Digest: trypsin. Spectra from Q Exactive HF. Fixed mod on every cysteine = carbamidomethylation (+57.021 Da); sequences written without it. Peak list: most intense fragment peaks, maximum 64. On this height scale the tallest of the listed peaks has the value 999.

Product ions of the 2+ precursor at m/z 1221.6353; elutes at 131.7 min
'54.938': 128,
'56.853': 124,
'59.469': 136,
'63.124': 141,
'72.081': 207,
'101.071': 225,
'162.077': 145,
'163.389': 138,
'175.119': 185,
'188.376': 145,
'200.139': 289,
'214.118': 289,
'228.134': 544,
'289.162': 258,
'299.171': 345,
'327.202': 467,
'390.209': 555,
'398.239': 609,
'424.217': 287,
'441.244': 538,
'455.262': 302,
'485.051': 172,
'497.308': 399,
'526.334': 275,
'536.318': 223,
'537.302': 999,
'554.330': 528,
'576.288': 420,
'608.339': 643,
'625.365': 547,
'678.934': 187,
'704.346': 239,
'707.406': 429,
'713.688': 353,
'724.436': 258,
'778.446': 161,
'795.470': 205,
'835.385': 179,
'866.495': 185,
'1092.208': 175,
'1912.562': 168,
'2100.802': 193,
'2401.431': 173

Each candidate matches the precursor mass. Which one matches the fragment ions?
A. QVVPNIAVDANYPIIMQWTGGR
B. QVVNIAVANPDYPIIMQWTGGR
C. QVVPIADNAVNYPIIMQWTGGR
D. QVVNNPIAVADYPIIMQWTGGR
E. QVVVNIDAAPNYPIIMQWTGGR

Answer: B

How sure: 99%
Ions assigned: immonium V (72.081); a1 (101.071); y1 (175.119); a2 (200.139); internal VN (214.118); b2 (228.134); y3 (289.162); internal NIA (299.171); b3 (327.202); y4 (390.209); internal VNIA (398.239); b4-NH3 (424.217); b4 (441.244); a5 (526.334); b5-H2O (536.318); b5-NH3 (537.302); b5 (554.330); y5 (576.288); b6-NH3 (608.339); b6 (625.365); y6 (704.346); b7-NH3 (707.406); b7 (724.436); b8-NH3 (778.446); b8 (795.470); y7 (835.385)